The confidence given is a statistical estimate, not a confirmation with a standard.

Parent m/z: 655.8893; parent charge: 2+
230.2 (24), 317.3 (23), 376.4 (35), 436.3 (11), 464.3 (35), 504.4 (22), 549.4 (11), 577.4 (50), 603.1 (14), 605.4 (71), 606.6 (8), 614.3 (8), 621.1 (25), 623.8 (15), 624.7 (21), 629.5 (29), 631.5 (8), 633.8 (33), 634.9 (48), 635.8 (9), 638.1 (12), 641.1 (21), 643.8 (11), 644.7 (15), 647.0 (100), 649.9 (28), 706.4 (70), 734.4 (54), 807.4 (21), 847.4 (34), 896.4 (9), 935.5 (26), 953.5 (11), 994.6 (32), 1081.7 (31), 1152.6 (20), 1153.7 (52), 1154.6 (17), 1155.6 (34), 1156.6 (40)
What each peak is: 376.4 y1 +K(+229.16) | 504.4 y2 +Q | 605.4 y3 +T | 734.4 y4 +E | 847.4 y5 +I | 994.6 y6 +F | 317.3 b1 +(+229.16)-S | 464.3 b2 +F | 577.4 b3 +I | 706.4 b4 +E | 807.4 b5 +T | 935.5 b6 +Q | 436.3 a2 | 549.4 a3 | 647.0 prec-H2O²⁺ | 606.6 y3 iso1
Putative peptide: (+229.16)-SFIETQK(+229.16)
Reliability: 99%
Modifications: a TMT 6/10/11-plex tag on the N-terminus and a TMT 6/10/11-plex tag on K7
Monoisotopic mass: 1309.7647 Da
Share of listed intensity explained: 53%
Bond coverage: 6 of 6
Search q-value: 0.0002
Protein: Protein phosphatase 1 regulatory subunit 37 (Ppp1r37, Q8BKR5)
Observed mass: 1309.764 Da
Residues the ladder does not order: none

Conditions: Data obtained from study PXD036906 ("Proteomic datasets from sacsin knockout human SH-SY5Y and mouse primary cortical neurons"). The specimen is from Mus musculus. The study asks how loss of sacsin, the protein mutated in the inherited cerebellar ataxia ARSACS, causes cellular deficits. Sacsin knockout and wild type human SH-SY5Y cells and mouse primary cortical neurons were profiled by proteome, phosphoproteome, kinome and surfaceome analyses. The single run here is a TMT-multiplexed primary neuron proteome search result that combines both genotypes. Peptides were produced with trypsin as the protease. Tandem mass spectra were obtained by CID. Fragments were measured at unit resolution, so match them within 0.5 m/z.